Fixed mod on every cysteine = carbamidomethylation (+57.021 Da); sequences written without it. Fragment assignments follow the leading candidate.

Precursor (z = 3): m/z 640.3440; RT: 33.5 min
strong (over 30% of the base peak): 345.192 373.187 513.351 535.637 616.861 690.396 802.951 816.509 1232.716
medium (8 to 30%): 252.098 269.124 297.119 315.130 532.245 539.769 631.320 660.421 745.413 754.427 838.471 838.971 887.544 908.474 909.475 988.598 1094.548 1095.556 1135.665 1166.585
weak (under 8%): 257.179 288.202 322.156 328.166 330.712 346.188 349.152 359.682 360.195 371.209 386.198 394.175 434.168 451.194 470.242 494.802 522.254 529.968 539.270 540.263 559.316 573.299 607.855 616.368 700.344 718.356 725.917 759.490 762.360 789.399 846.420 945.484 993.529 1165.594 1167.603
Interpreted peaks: y4 = 513.351; y4²⁺ = 257.179; y5 +F = 660.421; y5²⁺ = 330.712; y6 +V = 759.490; y7 +G = 816.509; y8 +A = 887.544; y9 +T = 988.598; y9²⁺ = 494.802; y10 +F = 1135.665; y11 +P = 1232.716; y11²⁺ = 616.861; y12²⁺ +F = 690.396; y13²⁺ +A = 725.917; y14²⁺ +G = 754.427; y15²⁺ +P = 802.951; y15³⁺ = 535.637; y16²⁺ +A = 838.471; y16³⁺ = 559.316; b3 +ENA = 315.130; y11-H2O²⁺ = 607.855; y14-H2O²⁺ = 745.413; b3-H2O = 297.119; b4-H2O = 394.175; b5-H2O = 451.194; internal PGAF = 373.187; internal PGAFP = 470.242; internal PFTAGV = 573.299; y16²⁺ iso1 = 838.971
What it could be:
* ENAPGAFPFTAGVFPLKR [99%]
Modified residues: none
Chemical formula: C91H135N23O23
Share of listed intensity explained: 70%
Bonds covered: 13 of 17
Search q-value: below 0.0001
Protein: Fused isobutyryl-CoA mutase (icmF, Q1DA41)
Position in protein: 590-607
Protein's organism: Myxococcus xanthus
Measured neutral mass: 1918.010 Da
Likely co-fragmented peptide: IAWYEVLAGEK, charge 2, m/z 639.84; its peaks: b3 = 371.209; y6 = 616.368; y8 = 908.474; y9 = 1094.548; y10 = 1165.594

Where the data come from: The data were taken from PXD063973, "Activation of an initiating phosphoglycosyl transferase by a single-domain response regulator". Material from Myxococcus xanthus DK 1622 was analysed. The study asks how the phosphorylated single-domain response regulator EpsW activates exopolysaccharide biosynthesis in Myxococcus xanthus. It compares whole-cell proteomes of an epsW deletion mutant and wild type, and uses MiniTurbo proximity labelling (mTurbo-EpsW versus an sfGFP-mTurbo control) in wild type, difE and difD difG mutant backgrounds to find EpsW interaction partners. The sample: strain: DK1622 background; material: cells. Protein cleavage by trypsin. Precursors were fragmented using HCD; instrument: Orbitrap Exploris 480.